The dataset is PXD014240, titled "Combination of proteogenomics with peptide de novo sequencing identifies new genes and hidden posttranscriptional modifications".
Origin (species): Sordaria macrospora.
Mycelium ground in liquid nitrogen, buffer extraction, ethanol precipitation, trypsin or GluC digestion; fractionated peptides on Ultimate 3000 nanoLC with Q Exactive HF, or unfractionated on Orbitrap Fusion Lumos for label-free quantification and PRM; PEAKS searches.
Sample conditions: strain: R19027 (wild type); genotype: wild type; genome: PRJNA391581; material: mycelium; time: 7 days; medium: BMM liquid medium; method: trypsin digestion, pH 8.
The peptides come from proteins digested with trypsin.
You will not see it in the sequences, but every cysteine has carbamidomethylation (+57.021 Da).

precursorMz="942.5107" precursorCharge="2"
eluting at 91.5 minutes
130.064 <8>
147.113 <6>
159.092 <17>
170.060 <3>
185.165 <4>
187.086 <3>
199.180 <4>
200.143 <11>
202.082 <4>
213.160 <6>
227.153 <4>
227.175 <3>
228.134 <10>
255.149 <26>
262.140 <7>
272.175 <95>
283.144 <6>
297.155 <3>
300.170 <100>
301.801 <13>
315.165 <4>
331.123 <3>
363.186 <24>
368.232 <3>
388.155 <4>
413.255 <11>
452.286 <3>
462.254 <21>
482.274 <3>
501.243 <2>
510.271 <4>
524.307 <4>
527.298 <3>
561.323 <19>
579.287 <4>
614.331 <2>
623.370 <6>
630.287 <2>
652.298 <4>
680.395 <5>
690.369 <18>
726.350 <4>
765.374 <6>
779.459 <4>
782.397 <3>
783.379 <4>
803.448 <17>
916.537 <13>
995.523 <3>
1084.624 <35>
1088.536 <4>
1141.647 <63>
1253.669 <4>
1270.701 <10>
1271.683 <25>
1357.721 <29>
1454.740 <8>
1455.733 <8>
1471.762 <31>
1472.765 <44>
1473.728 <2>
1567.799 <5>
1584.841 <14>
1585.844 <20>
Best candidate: WLINSEGPALLEVVTDK
ID confidence: 0.99
PTMs: none; Chemical formula: C86H138N20O27; Calculated monoisotopic mass: 1883.0040 Da; Precursor mass error: +1.5 ppm; Share of listed intensity explained: 79%; Bonds covered: 14 of 16; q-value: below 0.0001; Protein match: Acetolactate synthase (SMACR_01814, A0A8S9A3I5); Residues: 632-648; Organism: Sordaria macrospora; Observed mass: 1883.007 Da; Residues the ladder does not order: W1-L2, P8-A9
Fragment ions:
130.064 <8> (n/a)
147.113 <6> (y1)
159.092 <17> (imm(W))
170.060 <3> (n/a)
185.165 <4> (n/a)
187.086 <3> (n/a)
199.180 <4> (int. LI-CO)
200.143 <11> (n/a)
202.082 <4> (int. NS)
213.160 <6> (n/a)
227.153 <4> (n/a)
227.175 <3> (int. LI)
228.134 <10> (int. IN)
255.149 <26> (n/a)
262.140 <7> (y2)
272.175 <95> (a2)
283.144 <6> (n/a)
297.155 <3> (int. INS-H2O)
300.170 <100> (b2)
301.801 <13> (n/a)
315.165 <4> (int. INS)
331.123 <3> (int. NSE)
363.186 <24> (y3)
368.232 <3> (n/a)
388.155 <4> (n/a)
413.255 <11> (b3)
452.286 <3> (n/a)
462.254 <21> (y4)
482.274 <3> (n/a)
501.243 <2> (n/a)
510.271 <4> (b4-NH3)
524.307 <4> (int. PALLE)
527.298 <3> (b4)
561.323 <19> (y5)
579.287 <4> (n/a)
614.331 <2> (b5)
623.370 <6> (n/a)
630.287 <2> (n/a)
652.298 <4> (n/a)
680.395 <5> (n/a)
690.369 <18> (y6)
726.350 <4> (b6-NH3)
765.374 <6> (n/a)
779.459 <4> (n/a)
782.397 <3> (n/a)
783.379 <4> (n/a)
803.448 <17> (y7)
916.537 <13> (y8)
995.523 <3> (n/a)
1084.624 <35> (y10)
1088.536 <4> (n/a)
1141.647 <63> (y11)
1253.669 <4> (y12-NH3)
1270.701 <10> (y12)
1271.683 <25> (n/a)
1357.721 <29> (y13)
1454.740 <8> (y14-NH3)
1455.733 <8> (y14-NH3 13C)
1471.762 <31> (y14)
1472.765 <44> (y14 13C)
1473.728 <2> (n/a)
1567.799 <5> (n/a)
1584.841 <14> (y15)
1585.844 <20> (y15 13C)